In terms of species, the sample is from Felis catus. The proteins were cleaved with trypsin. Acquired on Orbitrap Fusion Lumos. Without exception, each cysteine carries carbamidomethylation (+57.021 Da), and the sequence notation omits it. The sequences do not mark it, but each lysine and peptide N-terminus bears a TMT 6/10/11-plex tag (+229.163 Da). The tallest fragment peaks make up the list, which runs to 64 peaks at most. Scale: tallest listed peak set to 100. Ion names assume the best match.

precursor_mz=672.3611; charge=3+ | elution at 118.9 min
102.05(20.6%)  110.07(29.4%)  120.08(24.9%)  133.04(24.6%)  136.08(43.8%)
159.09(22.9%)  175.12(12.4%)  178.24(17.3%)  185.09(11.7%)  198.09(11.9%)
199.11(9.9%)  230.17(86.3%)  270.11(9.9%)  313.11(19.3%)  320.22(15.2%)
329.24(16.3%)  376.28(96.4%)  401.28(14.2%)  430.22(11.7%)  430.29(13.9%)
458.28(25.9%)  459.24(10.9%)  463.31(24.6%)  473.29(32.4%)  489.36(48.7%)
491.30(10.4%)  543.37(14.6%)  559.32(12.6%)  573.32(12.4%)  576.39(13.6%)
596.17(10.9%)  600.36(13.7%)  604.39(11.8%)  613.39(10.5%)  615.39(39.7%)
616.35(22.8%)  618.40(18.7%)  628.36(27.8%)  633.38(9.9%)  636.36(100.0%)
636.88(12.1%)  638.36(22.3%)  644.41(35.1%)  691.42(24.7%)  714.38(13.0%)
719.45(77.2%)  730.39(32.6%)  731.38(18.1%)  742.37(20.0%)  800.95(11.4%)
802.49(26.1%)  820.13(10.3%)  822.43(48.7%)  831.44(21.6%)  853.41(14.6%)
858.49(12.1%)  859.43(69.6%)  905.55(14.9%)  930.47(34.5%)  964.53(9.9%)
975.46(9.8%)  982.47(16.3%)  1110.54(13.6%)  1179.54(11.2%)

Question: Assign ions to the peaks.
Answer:
376.28 → y1 +K
489.36 → y2 +L
618.40 → y3 +E
719.45 → y4 +T
905.55 → y6 +SV
473.29 → b3 +TAA
636.36 → b4 +Y
822.43 → b5 +W
982.47 → b6 +C
1179.54 → b8-H2O
102.05 → imm. E
133.04 → imm. C(cam)
136.08 → imm. Y
159.09 → imm. W
230.17 → whole tag

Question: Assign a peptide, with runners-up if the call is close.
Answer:
1) TAAYWCQSVTELK (0.99)

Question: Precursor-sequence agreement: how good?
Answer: Theoretical m/z 672.3606; mass error +0.8 ppm.

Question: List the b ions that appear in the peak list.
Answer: b3, b4, b5 and b6.

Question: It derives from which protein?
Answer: Dihydropyrimidine dehydrogenase [NADP(+)] (DPYD, A0ABI7YEE6), residues 617 to 629.

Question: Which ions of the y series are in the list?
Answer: y1, y2, y3, y4 and y6.